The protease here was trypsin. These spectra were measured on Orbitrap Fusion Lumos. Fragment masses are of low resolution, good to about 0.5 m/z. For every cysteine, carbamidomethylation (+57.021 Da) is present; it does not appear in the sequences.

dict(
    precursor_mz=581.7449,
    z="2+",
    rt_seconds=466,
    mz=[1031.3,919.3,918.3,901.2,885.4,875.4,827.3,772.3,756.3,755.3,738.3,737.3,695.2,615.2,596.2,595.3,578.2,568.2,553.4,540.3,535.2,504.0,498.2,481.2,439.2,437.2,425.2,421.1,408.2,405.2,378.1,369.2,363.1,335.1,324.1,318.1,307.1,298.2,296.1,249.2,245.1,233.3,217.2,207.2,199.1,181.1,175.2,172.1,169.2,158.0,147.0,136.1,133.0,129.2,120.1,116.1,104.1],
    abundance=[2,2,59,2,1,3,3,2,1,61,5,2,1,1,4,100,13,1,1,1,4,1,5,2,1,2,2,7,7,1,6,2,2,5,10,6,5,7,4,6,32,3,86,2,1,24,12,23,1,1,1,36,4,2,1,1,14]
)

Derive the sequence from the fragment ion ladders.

Precursor at m/z 581.7449 and 2+, hence neutral mass 1161.475 Da.

In the y series, reading runs from the C-terminus and begins at water plus a proton (19.018):
y1 175.2: +156.2 = R
y2 335.1: +159.9 = C(+57.02)
y3 498.2: +163.1 = Y
y4 595.3: +97.1 = P
y5 755.3: +160.0 = C(+57.02)
y6 918.3: +163.0 = Y
y7 1031.3: +113.0 = L/I
Difference between MH+ and the last y ion: 131.2 = M

The b-ion series, read from the N-terminus, with a start of 1.007 (one proton):
b2 245.1: +244.1 = maybe D + E, or F + P, or L/I + M, or M(+15.99) + P; order not shown
b3 408.2: +163.1 = Y
b4 568.2: +160.0 = C(+57.02)

The matched peptide reads MLYCPYCR and has a calculated mass of 1161.477 Da. The mass differences alone cannot distinguish L from I.

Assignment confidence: 0.99
Matched peaks: 595.3 y4, 217.2 a2, 755.3 y5, 918.3 y6, 136.1 Imm-Y, 245.1 b2, 578.2 y4-17, 175.2 y1, 298.2 y4^2, 408.2 b3, 378.1 y5^2, 318.1 y2-17, 738.3 y5-17, 498.2 y3, 335.1 y2, 596.2 y4 M+1, 919.3 y6 M+1, 737.3 y5-18, 1031.3 y7, 756.3 y5 M+1, 568.2 b4